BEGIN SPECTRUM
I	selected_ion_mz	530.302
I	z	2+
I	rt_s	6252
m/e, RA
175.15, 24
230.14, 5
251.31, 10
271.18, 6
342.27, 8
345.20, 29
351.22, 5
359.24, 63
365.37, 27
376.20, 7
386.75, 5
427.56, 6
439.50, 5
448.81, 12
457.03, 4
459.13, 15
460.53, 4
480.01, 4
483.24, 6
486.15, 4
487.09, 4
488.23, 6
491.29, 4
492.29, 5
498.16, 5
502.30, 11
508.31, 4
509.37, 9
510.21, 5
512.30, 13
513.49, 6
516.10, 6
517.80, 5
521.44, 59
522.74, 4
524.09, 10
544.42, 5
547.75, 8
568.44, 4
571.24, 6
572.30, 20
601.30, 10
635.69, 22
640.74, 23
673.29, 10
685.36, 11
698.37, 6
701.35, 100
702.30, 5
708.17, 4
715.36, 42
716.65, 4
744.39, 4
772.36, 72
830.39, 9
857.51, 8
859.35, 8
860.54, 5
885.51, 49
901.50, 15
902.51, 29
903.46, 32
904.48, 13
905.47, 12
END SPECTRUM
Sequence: [TMT6plex]-DNLEALR, 99%
PTMs: a TMT 6/10/11-plex tag on the N-terminus
Elemental formula: C42[13C]4H79N12[15N]O15
Calculated mass: 1058.5923 Da
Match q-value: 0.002
Protein match: Microsomal triglyceride transfer protein large subunit (Mttp, D4A1W8)
Species: Rattus norvegicus
Order not shown by the fragments: none
Matched peaks: 701.35 is b4, 772.36 is b5, 359.24 is y3, 521.44 is precursor-H2O(2+), 885.51 is b6, 715.36 is y6, 345.20 is b1, 175.15 is y1, 572.30 is b3, 459.13 is b2, 601.30 is y5, 342.27 is y3-NH3, 857.51 is a6, 271.18 is y2-NH3, 698.37 is y6-NH3, 488.23 is y4, 702.30 is b4 iso1, 544.42 is a3, 744.39 is a5

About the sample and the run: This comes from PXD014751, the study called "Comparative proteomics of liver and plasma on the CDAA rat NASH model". The sample comes from Rattus norvegicus. Sample conditions: strain: Han Wistar (RjHan:WI); time: 12 weeks on diet; diet: CDAA and CSAA animals mixed in one TMT plex. The protein sample was treated with trypsin for digestion. Setup: Orbitrap Fusion Lumos, CID. MS2 resolution: low (0.5 m/z tolerance).